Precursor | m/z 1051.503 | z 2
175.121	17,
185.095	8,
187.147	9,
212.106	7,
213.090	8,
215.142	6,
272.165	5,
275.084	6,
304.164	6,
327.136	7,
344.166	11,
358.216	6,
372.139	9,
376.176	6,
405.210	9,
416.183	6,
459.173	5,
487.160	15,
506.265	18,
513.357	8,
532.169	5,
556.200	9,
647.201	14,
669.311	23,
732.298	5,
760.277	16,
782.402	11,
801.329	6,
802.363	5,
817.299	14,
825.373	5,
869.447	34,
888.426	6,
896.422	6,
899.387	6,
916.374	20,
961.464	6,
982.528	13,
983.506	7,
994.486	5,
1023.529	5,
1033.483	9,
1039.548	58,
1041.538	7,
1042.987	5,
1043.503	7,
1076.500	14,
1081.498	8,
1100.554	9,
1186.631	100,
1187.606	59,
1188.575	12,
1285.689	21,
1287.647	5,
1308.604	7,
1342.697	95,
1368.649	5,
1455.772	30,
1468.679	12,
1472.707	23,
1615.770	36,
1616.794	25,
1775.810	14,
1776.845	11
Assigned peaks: [(175.12, "y1"), (185.10, "a2"), (212.11, "int(PN)"), (213.09, "b2"), (275.08, "int(NC[Carbamidomethyl])"), (304.16, "y2"), (327.14, "b3"), (372.14, "int(PNC[Carbamidomethyl])"), (405.21, "y3"), (487.16, "b4"), (506.27, "y4"), (532.17, "int(PNC[Carbamidomethyl]C[Carbamidomethyl])"), (647.20, "b5"), (669.31, "y5"), (760.28, "b6"), (782.40, "y6"), (817.30, "b7"), (869.45, "y7"), (888.43, "y15^2+"), (916.37, "b8"), (982.53, "y8"), (1039.55, "y9"), (1042.99, "p-NH3^2+"), (1186.63, "y10"), (1285.69, "y11"), (1342.70, "y12"), (1455.77, "y13")]
Peptide: DPNC[Carbamidomethyl]C[Carbamidomethyl]LGVFGLSLYTTER (confidence 0.99)
Modified residues: carbamidomethylation on C4 and carbamidomethylation on C5; Elemental formula: C90H140N24O30S2; Calculated monoisotopic mass: 2100.9609 Da; Matched intensity: 60%; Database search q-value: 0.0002; From protein: Transformer-2 protein homolog beta (TRA2B, P62995); Residues: 115-132; Precursor neutral mass: 2100.991 Da; Residues whose order the peaks leave open: D1-P2

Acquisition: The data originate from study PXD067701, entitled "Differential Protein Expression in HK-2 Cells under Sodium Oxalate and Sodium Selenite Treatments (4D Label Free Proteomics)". Sample species: Homo sapiens. Conditions of this sample: strain: HK-2; material: cells. Digest: trypsin. The instrument was Q Exactive, and the fragmentation method was HCD.